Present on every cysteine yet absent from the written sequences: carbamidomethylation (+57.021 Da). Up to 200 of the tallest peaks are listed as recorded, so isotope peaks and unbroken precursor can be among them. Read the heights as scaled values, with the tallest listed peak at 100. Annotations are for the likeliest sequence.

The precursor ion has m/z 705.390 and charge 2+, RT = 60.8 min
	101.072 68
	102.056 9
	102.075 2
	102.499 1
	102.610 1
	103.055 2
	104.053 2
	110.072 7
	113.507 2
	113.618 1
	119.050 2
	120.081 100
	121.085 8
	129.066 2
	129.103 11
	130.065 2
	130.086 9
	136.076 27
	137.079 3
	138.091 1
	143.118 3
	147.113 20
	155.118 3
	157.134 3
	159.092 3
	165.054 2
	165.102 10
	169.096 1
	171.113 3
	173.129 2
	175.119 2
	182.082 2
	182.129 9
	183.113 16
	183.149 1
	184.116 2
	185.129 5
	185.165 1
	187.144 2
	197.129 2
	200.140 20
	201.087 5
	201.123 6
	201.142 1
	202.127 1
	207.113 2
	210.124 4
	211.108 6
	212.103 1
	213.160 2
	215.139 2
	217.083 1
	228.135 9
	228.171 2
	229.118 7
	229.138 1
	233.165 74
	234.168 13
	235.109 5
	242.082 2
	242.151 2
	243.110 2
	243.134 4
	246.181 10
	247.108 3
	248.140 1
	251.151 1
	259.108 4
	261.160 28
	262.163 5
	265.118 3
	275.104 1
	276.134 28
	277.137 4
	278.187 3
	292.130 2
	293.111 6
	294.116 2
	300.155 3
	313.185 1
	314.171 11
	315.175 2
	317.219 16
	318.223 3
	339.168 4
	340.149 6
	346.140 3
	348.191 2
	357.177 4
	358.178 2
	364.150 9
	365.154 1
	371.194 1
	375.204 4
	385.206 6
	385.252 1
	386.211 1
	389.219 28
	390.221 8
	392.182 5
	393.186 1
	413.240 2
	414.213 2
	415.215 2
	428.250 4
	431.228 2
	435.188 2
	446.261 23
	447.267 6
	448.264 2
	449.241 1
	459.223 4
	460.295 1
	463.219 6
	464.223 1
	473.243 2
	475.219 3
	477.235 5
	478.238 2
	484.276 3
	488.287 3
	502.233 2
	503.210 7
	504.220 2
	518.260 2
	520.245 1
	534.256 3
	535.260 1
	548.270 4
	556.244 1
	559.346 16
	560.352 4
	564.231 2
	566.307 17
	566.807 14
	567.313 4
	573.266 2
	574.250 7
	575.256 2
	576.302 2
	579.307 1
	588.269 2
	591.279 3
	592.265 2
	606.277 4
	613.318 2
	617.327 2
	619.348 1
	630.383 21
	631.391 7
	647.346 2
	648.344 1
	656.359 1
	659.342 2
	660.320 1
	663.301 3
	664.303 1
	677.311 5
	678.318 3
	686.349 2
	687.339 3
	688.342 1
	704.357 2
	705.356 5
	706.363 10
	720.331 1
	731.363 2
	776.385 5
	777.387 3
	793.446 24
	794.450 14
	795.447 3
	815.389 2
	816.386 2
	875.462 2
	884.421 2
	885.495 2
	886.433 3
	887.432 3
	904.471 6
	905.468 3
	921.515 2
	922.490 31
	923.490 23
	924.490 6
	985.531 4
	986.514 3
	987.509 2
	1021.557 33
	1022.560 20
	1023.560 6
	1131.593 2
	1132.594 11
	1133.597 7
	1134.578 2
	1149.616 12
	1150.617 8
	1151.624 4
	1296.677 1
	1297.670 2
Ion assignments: y1 = 147.113; y2 = 246.181; y3 = 317.219; y4 = 446.261; y5 = 559.346; y6 = 630.383; y7 = 793.446; y8 = 922.490; y9 = 1021.557; y10 = 1149.616; y11 = 1296.677; b2 = 261.160; b3 = 389.219; b4 = 488.287; b5 = 617.327; y1-H2O = 129.103; y1-NH3 = 130.086; y2-H2O = 228.171; y4-H2O = 428.250; y8-H2O = 904.471; y10-NH3 = 1132.594; y10-H2O(2+) = 566.307; a2 = 233.165; a4 = 460.295; internal AV-CO = 143.118; internal AI-CO = 157.134; internal AV = 171.113; internal AI = 185.129; internal QV-CO = 200.140; internal EA = 201.087; internal VE-CO = 201.123; internal YA-CO = 207.113; internal VE-H2O = 211.108; internal IE-CO = 215.139; internal QV = 228.135; internal VE = 229.118; internal YA = 235.109; internal IE = 243.134; internal FQ-CO = 248.140; internal EY-CO = 265.118; internal EY-H2O = 275.104; internal FQ = 276.134; internal EY = 293.111; internal EAV = 300.155; internal AIE = 314.171; internal QVE-H2O = 339.168; internal EYA-H2O = 346.140; internal YAI = 348.191; internal QVE = 357.177; internal EYA = 364.150; internal FQV = 375.204; internal AIEA = 385.206; internal VEY = 392.182; internal IEAV = 413.240; internal VEYA = 463.219; internal EYAI = 477.235; internal QVEY = 520.245; Imm-Q = 101.072; Imm-E = 102.056; Imm-F = 120.081; Imm-Y = 136.076; Imm-Q+i = 102.075; Imm-F+i = 121.085; Imm-Y+i = 137.079; internal QV-CO+i = 201.142; internal VE-CO+i = 202.127; internal QV+i = 229.138; a2+i = 234.168; b2+i = 262.163; internal FQ+i = 277.137; internal EY+i = 294.116; internal AIE+i = 315.175; y3+i = 318.223; internal QVE+i = 358.178; internal EYA+i = 365.154; internal AIEA+i = 386.211; b3+i = 390.221; internal VEY+i = 393.186; y4+i = 447.267; internal VEYA+i = 464.223; internal EYAI+i = 478.238; y5+i = 560.352; y10-H2O(2+)+i = 566.807; y10-H2O(2+)+2i = 567.313; y6+i = 631.391; y7+i = 794.450; y7+2i = 795.447; y8-H2O+i = 905.468; y8+i = 923.490; y8+2i = 924.490; y9+i = 1022.560; y9+2i = 1023.560; y10-NH3+i = 1133.597; y10+i = 1150.617; y10+2i = 1151.624; y11+i = 1297.670
Peptide: LFQVEYAIEAVK, probability 0.99
Formula: C67H104N14O19
Monoisotopic mass: 1408.7602 Da
Intensity explained: 78%
Order not fixed by the main ion series: none

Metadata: Protein cleavage by trypsin. The fragments were produced by HCD.